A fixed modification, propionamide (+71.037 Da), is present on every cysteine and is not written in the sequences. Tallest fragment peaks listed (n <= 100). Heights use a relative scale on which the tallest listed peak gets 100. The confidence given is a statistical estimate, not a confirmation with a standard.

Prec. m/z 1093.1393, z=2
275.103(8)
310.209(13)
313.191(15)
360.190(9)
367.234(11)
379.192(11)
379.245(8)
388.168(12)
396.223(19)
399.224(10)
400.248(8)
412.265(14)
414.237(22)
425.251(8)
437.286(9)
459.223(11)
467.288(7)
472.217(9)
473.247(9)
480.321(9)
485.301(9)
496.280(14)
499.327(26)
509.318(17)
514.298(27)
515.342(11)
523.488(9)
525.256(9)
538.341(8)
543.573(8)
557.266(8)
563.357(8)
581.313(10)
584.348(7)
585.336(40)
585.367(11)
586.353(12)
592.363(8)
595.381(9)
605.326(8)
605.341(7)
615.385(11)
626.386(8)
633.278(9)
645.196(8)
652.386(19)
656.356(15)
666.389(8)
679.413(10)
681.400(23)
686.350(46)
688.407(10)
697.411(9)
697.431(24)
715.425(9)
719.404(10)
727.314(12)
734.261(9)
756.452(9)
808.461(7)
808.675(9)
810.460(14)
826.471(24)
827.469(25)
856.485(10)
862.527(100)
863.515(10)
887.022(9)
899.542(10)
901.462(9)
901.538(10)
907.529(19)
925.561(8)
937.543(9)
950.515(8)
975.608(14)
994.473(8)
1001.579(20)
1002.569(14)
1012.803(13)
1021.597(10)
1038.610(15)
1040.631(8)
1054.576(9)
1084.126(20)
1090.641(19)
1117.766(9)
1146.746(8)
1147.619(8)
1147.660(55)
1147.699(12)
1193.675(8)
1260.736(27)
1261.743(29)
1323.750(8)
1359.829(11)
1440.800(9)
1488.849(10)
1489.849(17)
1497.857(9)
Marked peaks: 862.527 -> y7, 1147.660 -> y10, 1261.743 -> y11 13C, 1260.736 -> y11, 827.469 -> b16-17^2, 697.431 -> b7, 826.471 -> b8, 414.237 -> b4, 1084.126 -> parent-18^2, 1090.641 -> y9, 652.386 -> y5, 396.223 -> b4-18, 907.529 -> b9-18, 1489.849 -> y13 13C, 509.318 -> b5-18, 1038.610 -> b10, 313.191 -> b3, 975.608 -> y8, 1359.829 -> y12, 399.224 -> internal GLEV, 1488.849 -> y13, 679.413 -> b7-18, 1021.597 -> b10-17, 1323.750 -> b13, 584.348 -> b6, 808.461 -> b8-18
Sequence: LAQTLGLEVLGDIPLHLNIR (very strong)
Formula: C99H169N27O28 | Error: +0.5 ppm | Measured neutral mass: 2184.264 Da | Order taken from the database: L1-Q3, L5-G6, P14-L15, H16-R20

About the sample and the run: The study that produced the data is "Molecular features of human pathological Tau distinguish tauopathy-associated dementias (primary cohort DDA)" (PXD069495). Sampled organism(s): Homo sapiens. Recorded for this sample: material: cerebral cortex; clinical group: chronic traumatic encephalopathy; extract: sarkosyl-insoluble fraction. The protein sample was treated with trypsin for digestion. Instrument: timsTOF Pro.